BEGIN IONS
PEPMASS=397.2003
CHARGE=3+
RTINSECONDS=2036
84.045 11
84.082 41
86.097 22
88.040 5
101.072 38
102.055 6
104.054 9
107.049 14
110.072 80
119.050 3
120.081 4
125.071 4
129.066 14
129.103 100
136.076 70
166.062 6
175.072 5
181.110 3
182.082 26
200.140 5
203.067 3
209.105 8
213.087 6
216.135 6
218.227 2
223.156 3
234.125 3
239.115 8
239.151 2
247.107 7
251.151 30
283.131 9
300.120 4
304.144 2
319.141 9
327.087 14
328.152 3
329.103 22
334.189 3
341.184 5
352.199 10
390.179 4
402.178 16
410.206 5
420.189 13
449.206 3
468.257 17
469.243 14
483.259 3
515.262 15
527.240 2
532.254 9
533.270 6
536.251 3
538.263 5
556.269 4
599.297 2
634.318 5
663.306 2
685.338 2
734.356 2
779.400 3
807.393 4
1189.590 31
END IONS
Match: GAKPDSTLHTY
Conf.: high, 99%
Chemical formula: C52H80N14O18 | Monoisotopic mass: 1188.5775 Da | Error: +1.3 ppm | Share of listed intensity explained: 63% | Bond coverage: 7 of 10 | Taxon: Homo sapiens | Measured neutral mass: 1188.579 Da | Order not shown by the fragments: G1-A2, K3-D5
Labelled peaks: 84.082: imm K-NH3; 86.097: imm L/I; 88.040: imm D; 101.072: a2; 110.072: imm H; 120.081: b3-H2O++; 129.066: b2; 136.076: imm Y; 175.072: DS-CO internal; 182.082: y1; 200.140: AK internal; 203.067: DS internal; 213.087: PD internal; 223.156: LH-CO internal; 239.115: HT internal; 239.151: b3-H2O; 251.151: LH internal; 283.131: y2; 300.120: PDS internal; 334.189: TLH-H2O internal; 341.184: KPD internal; 352.199: TLH internal; 402.178: y3-H2O; 420.189: y3; 469.243: b5; 515.262: y4-H2O; 533.270: y4; 538.263: b6-H2O; 556.269: b6; 634.318: y5; 1189.590: p

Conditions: Sampled organism(s): Homo sapiens. Sample details: extract: MHC class I immunoprecipitated peptides. The workflow contained no protease digestion step. Acquired on orbitrap.